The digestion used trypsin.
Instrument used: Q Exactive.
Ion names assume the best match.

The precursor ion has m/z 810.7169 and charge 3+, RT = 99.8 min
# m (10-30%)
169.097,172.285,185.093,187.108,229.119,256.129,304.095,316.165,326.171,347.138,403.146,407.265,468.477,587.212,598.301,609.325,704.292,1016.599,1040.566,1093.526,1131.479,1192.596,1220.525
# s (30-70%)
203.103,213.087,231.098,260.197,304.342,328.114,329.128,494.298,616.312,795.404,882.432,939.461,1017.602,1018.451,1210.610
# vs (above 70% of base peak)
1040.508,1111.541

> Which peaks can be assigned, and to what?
{"y2": 260.197, "y3": 407.265, "y4": 494.298, "y5": 609.325, "y6": 795.404, "y7": 882.432, "y8": 939.461, "y9": 1040.508, "y10": 1111.541, "y11": 1210.610, "b2": 187.108, "b3": 347.138, "b6": 616.312, "b10": 1018.451, "b12": 1220.525, "y10-H2O": 1093.526, "y11-H2O": 1192.596, "b2-H2O": 169.097, "b3-H2O": 329.128, "b6-H2O": 598.301, "b11-H2O": 1131.479, "int TE-CO": 203.103, "int TE-H2O": 213.087, "int TE": 231.098, "int DGM": 304.095, "int TEDG": 403.146}

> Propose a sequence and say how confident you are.
VSC[Carbamidomethyl]LGVTEDGMAVATGSWDSFLK (99%)